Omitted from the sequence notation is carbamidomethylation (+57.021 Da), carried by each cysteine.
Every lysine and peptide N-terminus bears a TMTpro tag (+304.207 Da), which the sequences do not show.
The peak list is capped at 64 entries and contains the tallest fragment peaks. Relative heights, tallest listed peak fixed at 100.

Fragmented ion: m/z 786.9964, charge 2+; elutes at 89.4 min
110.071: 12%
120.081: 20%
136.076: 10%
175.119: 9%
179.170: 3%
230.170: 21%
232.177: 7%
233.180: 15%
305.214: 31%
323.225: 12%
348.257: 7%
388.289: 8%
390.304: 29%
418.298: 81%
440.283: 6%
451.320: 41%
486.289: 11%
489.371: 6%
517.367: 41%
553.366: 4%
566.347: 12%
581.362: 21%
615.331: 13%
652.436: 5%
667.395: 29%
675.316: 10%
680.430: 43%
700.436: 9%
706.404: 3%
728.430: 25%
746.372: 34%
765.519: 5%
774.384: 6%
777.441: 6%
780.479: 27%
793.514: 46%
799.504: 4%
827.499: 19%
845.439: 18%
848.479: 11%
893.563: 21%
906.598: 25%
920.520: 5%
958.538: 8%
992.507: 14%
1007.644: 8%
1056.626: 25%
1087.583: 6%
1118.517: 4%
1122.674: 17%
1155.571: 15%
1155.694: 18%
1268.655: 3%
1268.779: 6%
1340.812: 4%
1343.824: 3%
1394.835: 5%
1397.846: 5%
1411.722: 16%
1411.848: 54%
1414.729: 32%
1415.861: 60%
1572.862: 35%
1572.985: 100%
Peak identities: 451.32 y1, 566.35 y2, 667.40 y3, 780.48 y4, 893.56 y5, 1056.63 y6, 1155.69 y7, 418.30 b1, 517.37 b2, 680.43 b3, 793.51 b4, 906.60 b5, 1007.64 b6, 1122.67 b7, 390.30 a1, 489.37 a2, 652.44 a3, 765.52 a4, 1572.99 prec, 136.08 imm(Y), 305.21 whole tag
Shortlist:
1. LVYLLTDK, confident
PTMs: only the fixed ones
Molecular formula: C62[13C]14H127N11[15N]4O19
Theoretical neutral mass: 1571.9784 Da
Precursor error: -0.1 ppm
Share of listed intensity explained: 51%
Cleavages seen: 7 of 7
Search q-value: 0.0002
From protein: Probable phospholipid-transporting ATPase IIB (Atp9b, D4ABB8)
Protein positions: 462-469
Organism: Rattus norvegicus
Neutral mass: 1571.978 Da
Order not shown by the fragments: none

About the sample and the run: The sample was taken from Rattus norvegicus. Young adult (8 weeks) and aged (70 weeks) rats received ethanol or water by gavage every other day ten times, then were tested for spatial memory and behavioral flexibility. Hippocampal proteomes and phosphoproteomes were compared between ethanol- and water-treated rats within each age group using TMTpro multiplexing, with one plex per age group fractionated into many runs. Experimental condition: material: hippocampus; time: aged (70 weeks old at start); tmt mix: ethanol gavage and water gavage rats; fraction: 22. The proteins had been digested by trypsin. Acquisition was done on Q Exactive HF.